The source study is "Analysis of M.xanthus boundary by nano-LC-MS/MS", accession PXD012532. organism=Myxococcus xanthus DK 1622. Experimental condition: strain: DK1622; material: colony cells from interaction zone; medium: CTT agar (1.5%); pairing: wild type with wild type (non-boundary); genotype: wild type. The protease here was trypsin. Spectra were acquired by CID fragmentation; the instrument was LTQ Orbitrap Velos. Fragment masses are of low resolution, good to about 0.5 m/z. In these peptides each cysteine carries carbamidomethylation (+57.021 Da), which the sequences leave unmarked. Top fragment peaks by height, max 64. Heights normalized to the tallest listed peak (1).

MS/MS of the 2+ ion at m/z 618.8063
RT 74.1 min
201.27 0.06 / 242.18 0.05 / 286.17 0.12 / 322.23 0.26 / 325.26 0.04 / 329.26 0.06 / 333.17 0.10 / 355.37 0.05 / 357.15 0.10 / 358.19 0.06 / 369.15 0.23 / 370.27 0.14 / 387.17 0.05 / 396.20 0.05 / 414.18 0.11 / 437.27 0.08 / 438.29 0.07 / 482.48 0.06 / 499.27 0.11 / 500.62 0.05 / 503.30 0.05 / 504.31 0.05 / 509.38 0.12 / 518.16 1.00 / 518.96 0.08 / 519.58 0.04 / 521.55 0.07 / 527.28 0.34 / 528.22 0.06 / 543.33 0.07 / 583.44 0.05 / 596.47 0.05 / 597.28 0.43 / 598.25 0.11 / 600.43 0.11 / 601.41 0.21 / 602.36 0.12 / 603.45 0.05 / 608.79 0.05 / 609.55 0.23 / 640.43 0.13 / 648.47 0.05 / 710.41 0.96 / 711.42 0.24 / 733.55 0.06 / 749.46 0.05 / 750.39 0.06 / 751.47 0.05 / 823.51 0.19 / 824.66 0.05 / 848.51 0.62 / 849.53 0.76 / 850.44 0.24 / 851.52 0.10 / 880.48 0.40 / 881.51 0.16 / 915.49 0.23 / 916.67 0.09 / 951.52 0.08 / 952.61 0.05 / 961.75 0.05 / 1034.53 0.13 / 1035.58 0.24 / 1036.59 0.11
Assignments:
322.23  y2 +FR
437.27  y3 +D
597.28  y4 +C
710.41  y5 +I
823.51  y6 +I
880.48  y7 +G
951.52  y8 +A
286.17  b3 +LGD
357.15  b4 +A
414.18  b5 +G
527.28  b6 +I
640.43  b7 +I
915.49  b9 +CD
396.20  b5-H2O
509.38  b6-H2O
329.26  a4
1034.53  a10
528.22  b6 iso1
598.25  y4 iso1
711.42  y5 iso1
824.66  y6 iso1
881.51  y7 iso1
916.67  b9 iso1
952.61  y8 iso1
First choice: LGDAGIICDFR (confidence 0.99)
Chemical formula: C53H85N15O17S | From protein: Kynureninase (kynU, Q1DDU5) | Residues: 384-394 | Order not fixed by the main ion series: L1-D3, F10-R11